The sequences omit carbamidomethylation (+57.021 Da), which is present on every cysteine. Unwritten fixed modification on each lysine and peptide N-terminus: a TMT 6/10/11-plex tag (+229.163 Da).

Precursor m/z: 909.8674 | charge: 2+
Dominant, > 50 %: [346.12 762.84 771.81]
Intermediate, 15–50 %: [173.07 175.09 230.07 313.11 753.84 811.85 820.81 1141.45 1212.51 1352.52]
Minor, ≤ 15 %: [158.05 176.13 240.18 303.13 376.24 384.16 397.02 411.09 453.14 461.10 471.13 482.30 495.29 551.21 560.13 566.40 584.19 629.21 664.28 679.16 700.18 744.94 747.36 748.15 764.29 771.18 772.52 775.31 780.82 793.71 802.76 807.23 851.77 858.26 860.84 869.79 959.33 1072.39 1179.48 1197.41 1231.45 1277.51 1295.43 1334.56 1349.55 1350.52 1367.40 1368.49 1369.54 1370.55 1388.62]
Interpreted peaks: 175.09 y1; 346.12 y3; 461.10 y4; 560.13 y5; 411.09 b1; 482.30 b2; 158.05 y1-NH3; 629.21 y6-H3PO4; 700.18 y7-H3PO4; 771.18 y8-H3PO4; 858.26 y9-H3PO4; 959.33 y10-H3PO4; 1072.39 y11-H3PO4; 384.16 b2-H3PO4; 551.21 b3-H3PO4; 664.28 b4-H3PO4; 1231.45 a9; 860.84 precursor-H3PO4^2+
Top candidate: T[Phospho]AS[Phospho]LTSAAS[Phospho]VDGNR
Probability correct: 95%
Modified residues: phosphorylation on T1, phosphorylation on S3 and phosphorylation on S9
Calculated mass: 1817.7202 Da
Error: +0.0 ppm
Protein match: Protein NDRG2 (NDRG2, Q9UN36)
Protein's organism: Homo sapiens

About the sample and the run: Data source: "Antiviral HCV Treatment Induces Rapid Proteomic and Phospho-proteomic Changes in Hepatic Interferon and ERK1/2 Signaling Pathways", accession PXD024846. Sample origin: Homo sapiens. Recorded for this sample: material: liver biopsy; clinical group: chronic hepatitis C virus infection; treatment: before and after direct-acting antiviral therapy mixed in TMT plex. Instrument of acquisition: Orbitrap Fusion. The fragment scans are low resolution (about ±0.5 m/z).